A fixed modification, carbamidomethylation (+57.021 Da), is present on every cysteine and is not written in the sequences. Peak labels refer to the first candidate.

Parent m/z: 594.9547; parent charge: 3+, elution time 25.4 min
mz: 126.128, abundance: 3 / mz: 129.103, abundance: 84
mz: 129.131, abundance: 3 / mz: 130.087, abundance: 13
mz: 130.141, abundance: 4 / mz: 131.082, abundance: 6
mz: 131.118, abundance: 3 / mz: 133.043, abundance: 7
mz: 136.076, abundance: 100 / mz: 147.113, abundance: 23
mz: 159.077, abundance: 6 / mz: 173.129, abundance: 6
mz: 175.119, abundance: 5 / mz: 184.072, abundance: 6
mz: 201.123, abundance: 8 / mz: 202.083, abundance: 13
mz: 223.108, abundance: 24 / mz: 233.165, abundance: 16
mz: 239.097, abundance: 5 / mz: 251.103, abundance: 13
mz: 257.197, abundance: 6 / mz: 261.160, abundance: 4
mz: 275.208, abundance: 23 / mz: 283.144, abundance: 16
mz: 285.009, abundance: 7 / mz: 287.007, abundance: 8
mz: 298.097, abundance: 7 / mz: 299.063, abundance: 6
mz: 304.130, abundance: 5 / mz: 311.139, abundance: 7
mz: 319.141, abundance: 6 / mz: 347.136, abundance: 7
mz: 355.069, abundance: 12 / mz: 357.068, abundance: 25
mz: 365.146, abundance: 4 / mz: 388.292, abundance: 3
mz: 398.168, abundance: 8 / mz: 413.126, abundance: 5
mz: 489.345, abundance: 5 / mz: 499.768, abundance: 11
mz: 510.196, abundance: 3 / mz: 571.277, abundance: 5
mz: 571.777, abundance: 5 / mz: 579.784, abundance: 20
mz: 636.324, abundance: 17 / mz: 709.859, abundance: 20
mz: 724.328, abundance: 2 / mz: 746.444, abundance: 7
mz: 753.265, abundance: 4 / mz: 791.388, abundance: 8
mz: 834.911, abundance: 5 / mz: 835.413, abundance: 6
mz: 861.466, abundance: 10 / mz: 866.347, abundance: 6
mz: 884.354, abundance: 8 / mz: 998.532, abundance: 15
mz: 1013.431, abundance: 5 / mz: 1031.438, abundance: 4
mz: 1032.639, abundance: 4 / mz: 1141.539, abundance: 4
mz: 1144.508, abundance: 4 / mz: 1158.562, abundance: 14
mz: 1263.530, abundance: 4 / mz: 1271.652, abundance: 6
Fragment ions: Y immonium (136.076) | y1-18 (129.103) | internal-SY-28 (223.108) | y2 (275.208) | y1 (147.113) | y9^2 (579.784) | y11^2 (709.859) | y10^2 (636.324) | internal-YF-28 (283.144) | internal-FI-28 (233.165) | y8 (998.532) | y9 (1158.562) | y1-17 (130.087) | internal-SY (251.103) | b2 (202.083) | y8^2 (499.768) | y7 (861.466) | y12^2 (791.388) | internal-SYF (398.168) | internal-YF (311.139) | C(cam) immonium (133.043) | internal-CH (298.097) | b3-18 (347.136) | y6 (746.444) | b2-18 (184.072) | y2-18 (257.197) | y10 (1271.652) | y13^2+i (835.413) | y9-17^2+i (571.777) | y4 (489.345) | y9-17^2 (571.277) | y13^2 (834.911) | internal-CHD (413.126) | b3 (365.146) | internal-FI (261.160) | y9-17 (1141.539) | y3 (388.292) | internal-HDQE (510.196)
Top hit: [+43.0058]-ASYFICHDQETIKK (99%)
Modified residues: carbamylation on the N-terminus | Theoretical neutral mass: 1781.8407 Da | Explained intensity: 78% | Taxon: Homo sapiens

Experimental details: Organism of origin: Homo sapiens. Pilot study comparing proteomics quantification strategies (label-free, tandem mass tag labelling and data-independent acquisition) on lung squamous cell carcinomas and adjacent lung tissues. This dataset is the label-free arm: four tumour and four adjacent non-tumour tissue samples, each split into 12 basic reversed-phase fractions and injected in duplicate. Conditions of this sample: material: lung tissue; clinical group: lung squamous cell carcinoma tumor; method: label-free LC-MS/MS, Q Exactive, basic reversed-phase fractionation; fraction: bRPLC fraction 02. Cleaved with trypsin. MS2 fragmentation method: HCD.